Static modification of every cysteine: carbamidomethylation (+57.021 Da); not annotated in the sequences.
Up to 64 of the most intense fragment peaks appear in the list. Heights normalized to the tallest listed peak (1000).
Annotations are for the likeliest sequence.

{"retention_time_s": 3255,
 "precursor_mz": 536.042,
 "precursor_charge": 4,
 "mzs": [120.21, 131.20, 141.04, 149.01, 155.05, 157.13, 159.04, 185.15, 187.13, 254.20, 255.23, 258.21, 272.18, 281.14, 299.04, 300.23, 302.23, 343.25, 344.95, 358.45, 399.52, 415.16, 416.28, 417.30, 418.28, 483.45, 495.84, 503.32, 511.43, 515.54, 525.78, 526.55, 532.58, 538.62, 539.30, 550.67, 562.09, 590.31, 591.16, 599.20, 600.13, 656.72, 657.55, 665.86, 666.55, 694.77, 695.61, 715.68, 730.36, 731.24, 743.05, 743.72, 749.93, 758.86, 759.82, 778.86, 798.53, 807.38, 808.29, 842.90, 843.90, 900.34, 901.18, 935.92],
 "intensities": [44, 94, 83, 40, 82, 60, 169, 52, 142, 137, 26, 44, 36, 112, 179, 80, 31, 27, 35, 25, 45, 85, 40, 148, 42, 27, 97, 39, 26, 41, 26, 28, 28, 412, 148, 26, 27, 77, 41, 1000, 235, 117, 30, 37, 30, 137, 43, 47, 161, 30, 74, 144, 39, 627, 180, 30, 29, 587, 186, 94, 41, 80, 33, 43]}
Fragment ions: 120.21 [Imm-F] | 131.20 [a2] | 141.04 [b2-H2O] | 159.04 [b2] | 254.20 [b3-H2O] | 272.18 [b3] | 343.25 [b4] | 515.54 [y4] | 538.62 [y14+++] | 599.20 [y10++] | 656.72 [y11++ or b13++] | 730.36 [y12++] | 758.86 [y13++] | 807.38 [y14++] | 842.90 [y15++]
Shortlist:
* GTIADAPGFDPLRDAEVLRK: 0.99
Molecular formula: C94H153N27O30
Calculated mass: 2140.1277 Da
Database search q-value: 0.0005
Neutral mass: 2140.139 Da
Residues whose order the peaks leave open: G1-T2, F9-D10, P11-E16, V17-K20

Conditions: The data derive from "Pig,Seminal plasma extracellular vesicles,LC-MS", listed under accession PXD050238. The origin of the sample is Sus scrofa domesticus. Experimental condition: strain: Yorkshire; material: seminal plasma extracellular vesicles; extract: ultracentrifugation-isolated vesicles, urea lysis, FASP trypsin digest. Enzymatic digestion was performed using trypsin. For these measurements the instrument was Orbitrap Fusion and fragmentation was done by HCD. Expect fragment mass errors of up to 0.5 m/z.